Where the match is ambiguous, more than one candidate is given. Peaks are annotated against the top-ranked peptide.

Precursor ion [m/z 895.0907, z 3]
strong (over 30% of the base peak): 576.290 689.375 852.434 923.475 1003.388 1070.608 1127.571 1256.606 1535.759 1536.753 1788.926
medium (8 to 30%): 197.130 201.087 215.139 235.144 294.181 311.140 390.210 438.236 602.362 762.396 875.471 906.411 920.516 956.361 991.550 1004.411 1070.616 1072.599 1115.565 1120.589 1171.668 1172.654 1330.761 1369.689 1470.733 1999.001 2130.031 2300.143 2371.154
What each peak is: 390.210 (y4), 576.290 (y5), 689.375 (y6), 852.434 (y7), 923.475 (y8), 1127.571 (y10), 1256.606 (y11), 1369.689 (y12), 1470.733 (y13), 1003.388 (b9), 2130.031 (y19-H2O)
Potential peptides:
#1 VSPDHC(cam)SGYPLTIEGFAYLWSGAR | 0.90
Chemical formula: C122H175N31O36S
Monoisotopic mass: 2682.2537 Da
Precursor error: -1.3 ppm
Share of listed intensity explained: 39%
Bonds covered: 10 of 23
Protein: Heterogeneous nuclear ribonucleoprotein U-like 1 (hnrnpul1, Q6NUT5)
Position in protein: 214-237
Species: Danio rerio

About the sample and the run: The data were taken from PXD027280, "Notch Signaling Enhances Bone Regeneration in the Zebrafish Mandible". The specimen is from Danio rerio. The sample: material: regenerating mandible tissue. The proteins were cleaved with trypsin. Tandem mass spectra were obtained on Q Exactive HF. Fragments with a clear isotope pattern were recalculated as singly charged ions.